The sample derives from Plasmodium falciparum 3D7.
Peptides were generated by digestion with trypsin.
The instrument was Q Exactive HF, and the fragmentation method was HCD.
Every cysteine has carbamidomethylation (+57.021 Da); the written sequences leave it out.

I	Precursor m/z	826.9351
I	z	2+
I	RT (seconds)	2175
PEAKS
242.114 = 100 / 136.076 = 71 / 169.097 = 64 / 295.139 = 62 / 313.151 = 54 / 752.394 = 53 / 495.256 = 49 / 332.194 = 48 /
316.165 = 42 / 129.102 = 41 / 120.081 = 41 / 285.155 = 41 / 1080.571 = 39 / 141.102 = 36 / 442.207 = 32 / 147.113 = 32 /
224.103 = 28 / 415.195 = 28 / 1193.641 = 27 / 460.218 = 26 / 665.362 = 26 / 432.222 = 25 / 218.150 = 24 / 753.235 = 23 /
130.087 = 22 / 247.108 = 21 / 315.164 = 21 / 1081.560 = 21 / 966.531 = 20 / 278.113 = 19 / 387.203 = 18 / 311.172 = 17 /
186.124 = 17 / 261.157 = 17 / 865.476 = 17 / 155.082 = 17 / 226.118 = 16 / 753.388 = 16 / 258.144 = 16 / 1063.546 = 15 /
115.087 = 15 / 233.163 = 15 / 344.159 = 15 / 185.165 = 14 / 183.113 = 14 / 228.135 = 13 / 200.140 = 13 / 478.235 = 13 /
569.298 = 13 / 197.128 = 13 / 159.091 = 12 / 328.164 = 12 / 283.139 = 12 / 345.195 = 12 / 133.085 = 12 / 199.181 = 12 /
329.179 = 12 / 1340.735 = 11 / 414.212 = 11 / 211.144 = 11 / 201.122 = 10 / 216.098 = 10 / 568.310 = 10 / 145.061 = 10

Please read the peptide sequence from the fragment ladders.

Charge 2+ and m/z 826.9351 put the neutral mass of the precursor at 1651.856 Da.

y series from the C-terminal end, starting value H2O + H+ (19.018):
y1 147.113: +128.095 = K
y2 218.150: +71.037 = A
y3 332.194: +114.044 = N
y4 495.256: +163.062 = Y
y6 665.362: +170.106 = a gap that could be A + V, or G + L/I
y7 752.394: +87.032 = S
y8 865.476: +113.082 = L/I
y9 966.531: +101.055 = T
y10 1080.571: +114.040 = N
Step from the final y ion to the whole peptide (MH+): 572.29 = a gap, left open

For the b series, read from the N-terminus and start from a proton (1.007):
b2 145.061: +144.054 = a gap that could be G + S
b3 242.114: +97.053 = P
b4 313.151: +71.037 = A
b5 460.218: +147.067 = F

Given the precursor mass, the b ion at 460.218 and the y ion at 1080.571 break bonds that are 113.08 apart: L/I

Putting the steps together: <gap 144.054>PAFLNTLS<gap 170.106>YNAK. This is not a full sequence. Mass does not tell L from I, so L stands for either.

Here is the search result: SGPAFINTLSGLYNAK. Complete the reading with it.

SG accounts for the 144.054 gap (calc. 144.053).
GL accounts for the 170.106 gap (calc. 170.106).
Calculated mass 1651.857 Da; observed 1651.856 Da.

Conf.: 99%
Fragment annotation:
120.081	immonium F
129.102	y1-H2O
130.087	y1-NH3
136.076	immonium Y
141.102	internal PA-CO
145.061	b2
147.113	y1
155.082	internal GP
169.097	internal PA
200.140	y2-H2O
201.122	y2-NH3
216.098	internal NT
218.150	y2
224.103	b3-H2O
226.118	internal GPA
228.135	internal IN
242.114	b3
258.144	internal LSG
278.113	internal YN
285.155	a4
295.139	b4-H2O
313.151	b4
315.164	y3-NH3
316.165	internal PAF
332.194	y3
432.222	a5
442.207	b5-H2O
460.218	b5
478.235	y4-NH3
495.256	y4
665.362	y6
752.394	y7
865.476	y8
966.531	y9
1063.546	y10-NH3
1080.571	y10